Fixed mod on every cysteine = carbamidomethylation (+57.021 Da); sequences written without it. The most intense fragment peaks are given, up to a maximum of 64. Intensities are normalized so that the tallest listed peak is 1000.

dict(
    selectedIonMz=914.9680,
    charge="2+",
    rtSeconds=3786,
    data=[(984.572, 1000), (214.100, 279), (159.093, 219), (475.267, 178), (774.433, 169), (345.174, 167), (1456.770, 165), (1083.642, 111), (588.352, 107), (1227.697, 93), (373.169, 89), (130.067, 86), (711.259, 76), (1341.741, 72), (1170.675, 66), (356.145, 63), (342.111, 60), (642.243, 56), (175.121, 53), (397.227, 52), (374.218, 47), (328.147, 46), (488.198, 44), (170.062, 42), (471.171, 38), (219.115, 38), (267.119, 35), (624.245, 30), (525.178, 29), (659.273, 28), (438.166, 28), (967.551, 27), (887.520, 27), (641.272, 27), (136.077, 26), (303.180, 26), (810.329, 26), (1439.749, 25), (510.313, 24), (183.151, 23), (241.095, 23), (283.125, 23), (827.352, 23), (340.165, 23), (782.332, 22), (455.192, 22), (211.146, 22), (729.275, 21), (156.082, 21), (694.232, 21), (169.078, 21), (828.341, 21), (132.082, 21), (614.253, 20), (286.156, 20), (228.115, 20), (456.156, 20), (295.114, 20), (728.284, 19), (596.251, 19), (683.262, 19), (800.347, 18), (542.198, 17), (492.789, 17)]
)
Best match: WWDNGSVPIWITAQR
Assignment confidence: 99%
PTMs: none; Chemical formula: C86H121N23O22; Error: +8.6 ppm; Backbone bonds with an ion: 13 of 14; Source protein: Ectonucleotide pyrophosphatase/phosphodiesterase family member 7 (ENPP7, Q6UWV6); Species: Homo sapiens; Order not fixed by the main ion series: none
Assignments: 159.093 (imm. W); 175.121 (y1); 183.151 (internal-PI-CO); 211.146 (internal-PI); 286.156 (y2-NH3); 303.180 (y2); 345.174 (a2); 373.169 (b2); 374.218 (y3); 397.227 (internal-PIW); 475.267 (y4); 488.198 (b3); 492.789 (y8(2+)); 510.313 (internal-PIWI); 588.352 (y5); 642.243 (b5-NH3); 728.284 (b6-H2O); 729.275 (b6-NH3); 774.433 (y6); 827.352 (b7-H2O); 828.341 (b7-NH3); 887.520 (y7); 967.551 (y8-NH3); 984.572 (y8); 1083.642 (y9); 1170.675 (y10); 1227.697 (y11); 1341.741 (y12); 1439.749 (y13-NH3); 1456.770 (y13)

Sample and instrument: Derived from Homo sapiens. The sample was digested using trypsin. Note that fragmentation was by HCD.